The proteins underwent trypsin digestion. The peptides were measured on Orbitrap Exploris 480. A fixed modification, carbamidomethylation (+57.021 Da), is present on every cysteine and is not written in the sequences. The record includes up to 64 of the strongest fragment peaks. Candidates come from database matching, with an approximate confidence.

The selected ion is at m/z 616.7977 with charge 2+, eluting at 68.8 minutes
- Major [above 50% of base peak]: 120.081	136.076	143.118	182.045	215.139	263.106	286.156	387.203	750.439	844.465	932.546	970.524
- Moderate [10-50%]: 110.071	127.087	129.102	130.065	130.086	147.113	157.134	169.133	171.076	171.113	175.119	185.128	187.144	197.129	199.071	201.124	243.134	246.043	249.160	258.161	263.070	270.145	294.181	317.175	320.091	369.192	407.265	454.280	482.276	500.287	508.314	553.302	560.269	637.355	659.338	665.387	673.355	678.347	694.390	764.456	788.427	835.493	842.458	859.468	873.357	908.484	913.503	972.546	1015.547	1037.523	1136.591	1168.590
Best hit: DM[Oxidation]GYLETLFK (99%)
Elemental formula: C56H85N11O18S; Calculated mass: 1231.5795 Da; Bond coverage: 8 of 9; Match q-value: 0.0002; Specificity: one end was not made by the enzyme; Order taken from the database: D1-M2
Labelled peaks:
mz,ion
120.081,immonium F
129.102,y1-H2O
130.086,y1-NH3
136.076,immonium Y
147.113,y1
199.071,b2-CH4SO
263.070,b2
294.181,y2
320.091,b3
407.265,y3
508.314,y4
637.355,y5
750.439,y6
913.503,y7
970.524,y8